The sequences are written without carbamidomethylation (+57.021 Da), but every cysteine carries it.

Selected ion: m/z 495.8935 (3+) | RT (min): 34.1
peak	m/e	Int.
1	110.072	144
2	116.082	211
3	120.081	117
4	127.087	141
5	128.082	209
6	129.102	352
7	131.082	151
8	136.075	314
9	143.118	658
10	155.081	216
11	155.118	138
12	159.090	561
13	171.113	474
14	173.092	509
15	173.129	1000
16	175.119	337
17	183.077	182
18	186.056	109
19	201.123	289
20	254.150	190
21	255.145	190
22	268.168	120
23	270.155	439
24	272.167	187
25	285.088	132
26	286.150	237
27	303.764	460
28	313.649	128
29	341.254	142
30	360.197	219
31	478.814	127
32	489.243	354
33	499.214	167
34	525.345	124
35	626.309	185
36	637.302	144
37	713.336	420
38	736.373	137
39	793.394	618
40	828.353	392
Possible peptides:
1) EALSAWDSHEQGR | near certain
Formula: C62H92N20O23
Theoretical neutral mass: 1484.6644 Da
Precursor mass error: -3.9 ppm
Matched intensity: 32%
Assigned peaks: imm(H) (110.072) | imm(W) (159.090) | a2+ (173.092) | y1+ (175.119) | b2-H2O+ (183.077) | y5++ (313.649) | y3+ (360.197) | y4+ (489.243) | b9++ (499.214) | y5+ (626.309) | y6+ (713.336) | y7+ (828.353)

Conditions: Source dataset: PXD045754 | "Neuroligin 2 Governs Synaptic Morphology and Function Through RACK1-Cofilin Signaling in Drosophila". The specimen is from Drosophila melanogaster. The sample: extract: affinity pull-down. The digesting enzyme was trypsin. Mass spectrometer: Q Exactive. Fragmentation method: HCD.